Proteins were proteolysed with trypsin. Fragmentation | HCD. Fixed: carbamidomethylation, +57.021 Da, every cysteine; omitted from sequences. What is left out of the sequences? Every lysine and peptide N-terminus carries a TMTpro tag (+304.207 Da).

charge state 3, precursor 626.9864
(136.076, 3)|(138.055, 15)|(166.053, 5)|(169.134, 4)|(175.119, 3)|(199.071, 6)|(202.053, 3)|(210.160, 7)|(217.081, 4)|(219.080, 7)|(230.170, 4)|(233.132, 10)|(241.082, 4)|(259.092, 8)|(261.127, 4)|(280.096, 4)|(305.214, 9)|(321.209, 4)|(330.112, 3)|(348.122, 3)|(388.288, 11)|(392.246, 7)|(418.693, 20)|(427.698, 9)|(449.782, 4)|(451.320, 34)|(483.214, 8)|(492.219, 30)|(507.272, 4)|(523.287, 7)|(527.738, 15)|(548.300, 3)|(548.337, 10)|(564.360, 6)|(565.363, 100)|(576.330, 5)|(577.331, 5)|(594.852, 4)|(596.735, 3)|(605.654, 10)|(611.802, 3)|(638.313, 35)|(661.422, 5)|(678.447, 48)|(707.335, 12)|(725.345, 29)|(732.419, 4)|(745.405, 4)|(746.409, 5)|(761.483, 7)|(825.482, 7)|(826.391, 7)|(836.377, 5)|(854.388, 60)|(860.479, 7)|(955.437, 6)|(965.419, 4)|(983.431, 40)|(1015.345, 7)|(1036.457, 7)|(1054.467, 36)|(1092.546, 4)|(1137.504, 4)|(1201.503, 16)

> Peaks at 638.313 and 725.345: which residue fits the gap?
Spacing 87.032 -> serine (S), residue mass 87.032.

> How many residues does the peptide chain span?
Length: 11 residues.

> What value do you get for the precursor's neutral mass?
1877.937 Da = 3 × (m/z − 1.00728).

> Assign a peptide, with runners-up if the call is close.
SMDSEEAM(ox)INK
Est. probability: 99%

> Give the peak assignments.
y2 565.363 | b5 854.388 | y3 678.447 | b6 983.431 | b7 1054.467 | b3 638.313 | y1 451.320 | b4 725.345 | b8 1201.503 | b4-18 707.335 | int(M(ox)I-28) 233.132 | y2-17 548.337 | precursor-64(3+) 605.654 | whole tag 305.214 | int(EE) 259.092 | y4 825.482 | b7-18 1036.457 | a5 826.391 | b2 523.287 | int(AM(ox)) 219.080 | b1 392.246 | y4-64 761.483 | a6 955.437 | int(SE-18) 199.071 | b5-18 836.377 | y3-17 661.422 | int(M(ox)I) 261.127 | int(SE) 217.081 | b8-64 1137.504 | int(EE-18) 241.082 | b6-18 965.419 | int(EAM(ox)) 348.122 | int(EAM(ox)-18) 330.112

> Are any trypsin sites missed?
None.

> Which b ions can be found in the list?
b1, b2, b3, b4, b5, b6, b7 and b8.

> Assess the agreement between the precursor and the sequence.
The calculated m/z comes out at 626.9859, for an error of +0.7 ppm.

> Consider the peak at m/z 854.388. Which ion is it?
The signal at m/z 854.388 is annotated b5: the first 5 residues (SMDSE), charge 1+.